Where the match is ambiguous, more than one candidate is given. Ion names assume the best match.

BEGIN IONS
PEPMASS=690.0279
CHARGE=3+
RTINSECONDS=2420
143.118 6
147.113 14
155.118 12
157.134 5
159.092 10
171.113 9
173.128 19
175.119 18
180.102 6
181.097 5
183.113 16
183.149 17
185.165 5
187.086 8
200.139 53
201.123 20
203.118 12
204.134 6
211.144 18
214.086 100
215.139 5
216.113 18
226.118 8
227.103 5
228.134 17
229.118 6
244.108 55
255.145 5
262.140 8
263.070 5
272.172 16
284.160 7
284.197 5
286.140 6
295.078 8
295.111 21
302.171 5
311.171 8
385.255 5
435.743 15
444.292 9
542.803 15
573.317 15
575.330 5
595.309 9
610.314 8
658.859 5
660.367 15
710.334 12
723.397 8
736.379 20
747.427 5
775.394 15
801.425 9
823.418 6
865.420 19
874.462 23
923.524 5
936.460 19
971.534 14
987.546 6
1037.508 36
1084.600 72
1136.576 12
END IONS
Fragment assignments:
147.11 y1
200.14 a2
228.13 b2
262.14 y2
311.17 b3-H2O
595.31 y5
710.33 y6
775.39 b7
823.42 y7
Possible identities:
  NITVTVM(+15.99)DLNKLN(+0.98)GYLDK - 80%
Precursor neutral mass: 2067.062 Da

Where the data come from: Sample source (organism): Aliivibrio salmonicida LFI1238. Experimental condition: strain: LFI1238; medium: minimal medium with 1% beta-chitin as sole carbon source; time: mid-exponential phase. The protease used was trypsin. Note that the data were acquired on Q Exactive with HCD fragmentation.